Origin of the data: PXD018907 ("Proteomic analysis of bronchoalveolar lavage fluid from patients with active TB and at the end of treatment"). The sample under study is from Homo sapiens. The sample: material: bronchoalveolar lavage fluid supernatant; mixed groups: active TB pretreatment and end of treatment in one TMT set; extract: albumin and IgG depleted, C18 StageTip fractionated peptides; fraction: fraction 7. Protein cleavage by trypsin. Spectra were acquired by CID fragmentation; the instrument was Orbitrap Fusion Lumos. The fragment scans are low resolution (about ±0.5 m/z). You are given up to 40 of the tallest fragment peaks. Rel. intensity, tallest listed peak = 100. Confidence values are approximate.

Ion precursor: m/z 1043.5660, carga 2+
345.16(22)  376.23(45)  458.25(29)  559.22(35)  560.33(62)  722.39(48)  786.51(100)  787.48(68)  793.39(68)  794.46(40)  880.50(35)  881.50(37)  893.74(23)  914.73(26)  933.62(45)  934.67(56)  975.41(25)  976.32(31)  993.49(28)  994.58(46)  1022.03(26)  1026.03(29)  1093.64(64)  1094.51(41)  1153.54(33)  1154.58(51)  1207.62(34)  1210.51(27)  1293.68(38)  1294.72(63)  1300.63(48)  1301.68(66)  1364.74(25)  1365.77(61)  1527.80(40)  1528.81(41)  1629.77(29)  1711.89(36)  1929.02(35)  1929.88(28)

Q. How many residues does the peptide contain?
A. Residue count: 14.

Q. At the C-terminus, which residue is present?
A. K, lysine.

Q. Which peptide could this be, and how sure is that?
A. (tmt)-DLTYASLC(cam)FPEAIK(tmt)
ID confidence: almost certain, 99%
Also possible: none in contention

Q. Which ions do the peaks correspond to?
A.
b1: 345.16
y1: 376.23
b2: 458.25
b3: 559.22
y3: 560.33
b4: 722.39
y5: 786.51
b5: 793.39
b5 isotope: 794.46
b6: 880.50
y6: 933.62
b7-H2O: 975.41
b7: 993.49
y7: 1093.64
y7 isotope: 1094.51
b8: 1153.54
y9: 1293.68
b9: 1300.63
y10: 1364.74
y11: 1527.80
y11 isotope: 1528.81

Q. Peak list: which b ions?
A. b1, b2, b3, b4, b5, b6, b7, b8 and b9.

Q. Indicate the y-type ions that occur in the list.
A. y1, y3, y5, y6, y7, y9, y10 and y11.